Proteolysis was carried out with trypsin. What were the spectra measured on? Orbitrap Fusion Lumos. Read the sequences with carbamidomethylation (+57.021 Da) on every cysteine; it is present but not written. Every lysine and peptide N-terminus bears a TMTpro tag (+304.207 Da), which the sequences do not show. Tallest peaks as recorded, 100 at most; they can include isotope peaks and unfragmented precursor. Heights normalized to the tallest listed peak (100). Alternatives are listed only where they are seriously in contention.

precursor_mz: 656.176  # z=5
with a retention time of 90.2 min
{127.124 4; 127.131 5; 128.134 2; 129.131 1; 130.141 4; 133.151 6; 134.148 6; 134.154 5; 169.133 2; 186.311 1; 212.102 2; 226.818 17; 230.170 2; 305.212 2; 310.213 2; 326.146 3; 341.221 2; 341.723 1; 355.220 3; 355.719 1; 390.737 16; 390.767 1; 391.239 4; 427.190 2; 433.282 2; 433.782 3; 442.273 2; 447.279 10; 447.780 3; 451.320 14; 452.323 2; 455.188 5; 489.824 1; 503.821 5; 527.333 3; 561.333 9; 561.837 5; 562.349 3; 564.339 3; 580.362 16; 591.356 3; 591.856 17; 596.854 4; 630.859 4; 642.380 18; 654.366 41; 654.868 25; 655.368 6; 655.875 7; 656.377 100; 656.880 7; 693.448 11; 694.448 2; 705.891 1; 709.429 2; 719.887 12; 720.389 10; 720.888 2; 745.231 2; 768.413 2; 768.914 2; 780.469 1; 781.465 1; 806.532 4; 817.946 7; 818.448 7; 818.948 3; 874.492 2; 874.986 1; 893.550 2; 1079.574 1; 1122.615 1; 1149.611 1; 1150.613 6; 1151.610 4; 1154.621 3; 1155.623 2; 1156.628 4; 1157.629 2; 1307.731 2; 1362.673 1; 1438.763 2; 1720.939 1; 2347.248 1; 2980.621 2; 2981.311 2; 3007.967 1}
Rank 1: HGPLALIDADMPVIVVAPNNELLEK
Estimated probability: 99%
PTMs: only the fixed ones
Calculated mass: 3275.8449 Da
Peak labels: 451.320: y1 +K, 580.362: y2 +E, 693.448: y3 +L, 806.532: y4 +L, 630.859: y8^2, 442.273: b1 +H, 709.429: b4 +GPL, 355.220: b4^2, 780.469: b5 +A, 390.737: b5^2, 893.550: b6 +L, 447.279: b6^2, 503.821: b7^2 +I, 561.333: b8^2 +D, 596.854: b9^2 +A, 1307.731: b10 +D, 654.366: b10^2, 1438.763: b11 +M, 719.887: b11^2, 768.413: b12^2 +P, 817.946: b13^2 +V, 874.492: b14^2 +I, 562.349: y2-H2O, 212.102: int. PN, 310.213: int. PVI, 326.146: int. PNN, 455.188: int. PNNE, 305.212: whole tag, 127.124: reporter, 127.131: reporter, 128.134: reporter, 129.131: reporter, 130.141: reporter, 133.151: reporter, 134.148: reporter, 134.154: reporter, 355.719: b4^2+i, 391.239: b5^2+i, 447.780: b6^2+i, 452.323: y1+i, 561.837: b8^2+i, 654.868: b10^2+i, 655.368: b10^2+2i, 655.875: b10^2+3i, 694.448: y3+i, 720.389: b11^2+i, 720.888: b11^2+2i, 768.914: b12^2+i, 818.448: b13^2+i, 818.948: b13^2+2i, 874.986: b14^2+i